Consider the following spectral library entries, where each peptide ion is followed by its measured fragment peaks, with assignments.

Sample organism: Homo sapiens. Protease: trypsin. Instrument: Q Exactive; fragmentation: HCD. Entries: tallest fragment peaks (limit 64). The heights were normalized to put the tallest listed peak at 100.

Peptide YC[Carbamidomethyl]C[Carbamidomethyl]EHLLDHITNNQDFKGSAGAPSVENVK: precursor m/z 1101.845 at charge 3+
(122.461 17)  (122.498 15)  (129.102 23) [y1-H2O]  (147.113 22) [y1]  (246.181 14) [y2]  (324.101 16) [b2]  (360.224 28) [y3]  (489.266 24) [y4]  (527.245 15) [PSVEN internal]  (536.212 15)
(622.335 13) [y13²⁺]  (647.244 30)  (695.869 25) [y14²⁺]  (722.239 17) [a5]  (750.232 32) [b5]  (772.418 80) [y7]  (779.433 37)  (835.319 14) [a6]  (835.855 12) [b13²⁺]  (843.457 16) [y8]
(863.315 43) [b6]  (899.884 14) [b14²⁺]  (900.479 46) [y9]  (944.000 26)  (948.885 15) [b15-NH3²⁺]  (957.396 45) [b15²⁺]  (971.516 21) [y10]  (976.399 35) [b7]  (981.978 28) [y19²⁺]  (990.560 67)
(1001.513 12)  (1030.930 23) [b16²⁺]  (1038.517 11) [y20²⁺]  (1058.547 21) [y11]  (1086.473 16) [b17-NH3²⁺]  (1091.423 48) [b8]  (1093.547 16)  (1094.976 26) [b17²⁺]  (1095.838 21) [precursor-H2O³⁺]  (1096.169 59) [precursor-NH3³⁺]
(1098.539 13) [y12-NH3]  (1107.051 36) [y21²⁺]  (1115.569 91) [y12]  (1118.616 11)  (1123.484 12) [b18²⁺]  (1164.562 22) [y22²⁺]  (1202.523 12) [b20²⁺]  (1214.540 11)  (1219.665 27)  (1221.103 24) [y23²⁺]
(1228.485 25) [b9]  (1243.666 21) [y13]  (1258.047 15) [b22-NH3²⁺]  (1266.554 42) [b22²⁺]  (1277.646 17) [y24²⁺]  (1332.753 14)  (1341.569 30) [b10]  (1346.178 12) [y25²⁺]  (1390.732 22) [y14]  (1472.649 12) [b26²⁺]
(1505.756 12) [y15]  (1529.675 12) [b27²⁺]  (1557.862 100)  (1913.788 11) [b15]
Assignment confidence: high, 99%

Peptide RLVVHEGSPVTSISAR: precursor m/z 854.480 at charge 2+
(110.071 3) [imm H]  (129.102 2)  (149.712 3)  (149.719 3)  (149.750 2)  (149.756 2)  (175.119 17) [y1]  (209.421 2)  (209.431 3)  (213.554 3)
(213.611 9)  (213.624 11)  (213.673 6)  (213.685 17)  (213.738 6)  (213.750 3)  (213.804 2)  (303.885 2)  (442.720 2)  (442.906 2)
(468.329 2) [b4]  (613.835 3)  (622.840 10) [b12-H2O²⁺]  (631.845 2) [b12²⁺]  (679.383 2) [b13-H2O²⁺]  (710.389 3)  (714.404 2)  (714.907 3)  (722.895 2) [b14-H2O²⁺]  (734.428 14) [b6]
(797.409 6)  (824.456 2)  (824.953 6)  (826.484 6)  (830.471 3) [y8]  (832.463 6)  (832.966 7)  (834.449 2)  (836.474 6)  (836.962 3)
(837.461 6)  (839.469 9)  (845.471 26) [precursor-H2O²⁺]  (845.965 100) [precursor-NH3²⁺]  (847.749 7)  (848.237 5)  (849.066 2)  (861.280 9)  (861.382 5)  (861.792 7)
(868.740 2)  (880.082 3)  (882.386 2)  (940.447 6)  (968.404 3)  (974.528 21) [y10]  (1068.541 2)  (1074.597 2) [b10]  (1103.561 6) [y11]  (1240.621 8) [y12]
(1339.705 2) [y13]  (1505.845 3) [a15]  (1533.834 7) [b15]  (1551.854 8) [y15]
Assignment confidence: high, 99%

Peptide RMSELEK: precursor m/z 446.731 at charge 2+
(101.107 1) [imm K]  (102.052 1)  (102.055 27) [imm E]  (112.087 1) [imm R-NH3]  (129.102 58) [y1-H2O]  (130.050 1)  (130.086 56) [y1-NH3]  (136.075 2)  (147.112 64) [y1]  (157.107 3)
(158.092 1)  (175.119 11)  (185.128 3)  (201.105 1)  (208.511 3)  (215.139 2)  (240.134 12)  (241.117 1)  (245.124 8)  (258.145 31) [y2-H2O]
(276.155 13) [y2]  (288.148 3) [b2]  (316.161 2)  (361.025 1)  (375.179 4) [b3]  (389.238 5) [y3]  (391.171 1)  (411.234 3)  (417.207 1)  (428.260 5)
(429.245 5)  (437.725 11) [precursor-H2O²⁺]  (438.217 8) [precursor-NH3²⁺]  (459.201 1)  (476.227 11) [a4]  (487.195 9) [b4-NH3]  (504.222 100) [b4]  (572.287 1)  (589.311 28) [a5]  (600.279 6) [b5-NH3]
(605.312 1) [y5]  (616.322 2)  (617.306 71) [b5]  (701.324 7)  (702.354 2)  (718.352 56) [a6]  (728.339 3) [b6-H2O]  (729.321 7) [b6-NH3]  (736.353 4) [y6]  (746.348 87) [b6]
(763.375 9)  (764.358 14)  (833.401 2)
Assignment confidence: high, 99%

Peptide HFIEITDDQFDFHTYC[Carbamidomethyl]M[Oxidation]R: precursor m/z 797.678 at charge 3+
(101.071 10) [imm Q]  (110.071 100) [imm H]  (120.081 73) [imm F]  (129.102 43)  (130.086 13)  (136.075 19) [imm Y]  (147.112 17)  (175.119 15) [y1]  (191.118 35)  (201.122 11)
(215.138 11)  (219.113 43)  (229.118 12)  (233.164 20)  (243.133 15)  (245.077 17)  (257.139 58) [a2]  (261.160 7)  (285.134 83) [b2]  (300.155 19)
(303.886 12)  (307.143 11)  (321.176 12)  (358.160 20)  (380.208 20) [b3-H2O]  (392.213 13)  (398.217 16) [b3]  (447.222 13)  (518.256 20)  (521.255 11)
(527.259 16) [b4]  (581.248 14) [y4-CH4SO]  (592.291 7)  (640.347 10) [b5]  (645.249 12) [y4]  (666.317 11)  (682.297 24) [y5-CH4SO]  (746.291 23) [y5]  (776.341 12) [precursor-CH4SO³⁺]  (779.398 13)
(788.387 11)  (809.449 24)  (819.356 20) [y6-CH4SO]  (825.949 28)  (835.378 36)  (883.356 13) [y6]  (907.459 17)  (908.528 8)  (945.427 10)  (946.405 25) [b15-H2O²⁺]
(963.436 41)  (965.405 11)  (992.507 11)  (1034.048 7)  (1036.508 19)  (1053.946 13) [y16²⁺]  (1076.522 40)  (1081.442 9)  (1137.550 44)  (1147.553 24)
(1236.616 13)  (1262.585 31)  (1361.593 11) [b11]  (1375.669 14)
Assignment confidence: high, 99%